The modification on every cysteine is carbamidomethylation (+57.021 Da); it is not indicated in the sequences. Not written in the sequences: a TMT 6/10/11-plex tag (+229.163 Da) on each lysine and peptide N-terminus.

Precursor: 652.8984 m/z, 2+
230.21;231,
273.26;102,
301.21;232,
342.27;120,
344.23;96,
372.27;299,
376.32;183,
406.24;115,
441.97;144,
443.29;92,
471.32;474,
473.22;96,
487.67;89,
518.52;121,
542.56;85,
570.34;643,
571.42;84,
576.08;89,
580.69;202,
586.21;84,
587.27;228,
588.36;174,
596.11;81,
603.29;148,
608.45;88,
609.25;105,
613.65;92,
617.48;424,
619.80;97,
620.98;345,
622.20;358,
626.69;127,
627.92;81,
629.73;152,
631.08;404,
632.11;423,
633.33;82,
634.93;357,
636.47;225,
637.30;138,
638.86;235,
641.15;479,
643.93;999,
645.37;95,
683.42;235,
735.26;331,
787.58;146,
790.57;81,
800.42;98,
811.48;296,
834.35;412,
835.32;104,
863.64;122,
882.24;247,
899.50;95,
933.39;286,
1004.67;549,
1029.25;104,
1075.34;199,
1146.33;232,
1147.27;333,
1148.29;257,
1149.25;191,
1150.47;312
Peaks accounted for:
622.20: y(5)
735.26: y(6) +I
834.35: y(7) +V
933.39: y(8) +V
1004.67: y(9) +A
301.21: b(1) +A
372.27: b(2) +A
471.32: b(3) +V
570.34: b(4) +V
683.42: b(5) +I
811.48: b(6) +Q
406.24: y(3)-NH3
273.26: a(1)
344.23: a(2)
443.29: a(3)
643.93: p-H2O++
571.42: b(4) 13C
835.32: y(7) 13C
Matches:
- AAVVIQAFTR: 99%
PTMs: only the fixed ones; Formula: C57[13C]4H102N15[15N]O15; Monoisotopic mass: 1303.7815 Da; Precursor mass error: +0.6 ppm; Bond coverage: 6 of 9; Stretches of unproven order: A7-R10

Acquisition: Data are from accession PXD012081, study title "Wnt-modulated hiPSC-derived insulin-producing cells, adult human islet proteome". Sample species: Homo sapiens. The enzyme used for digestion was trypsin. The instrument in this experiment was Orbitrap Fusion; ions were fragmented by CID. Fragment m/z values are accurate only to about 0.5.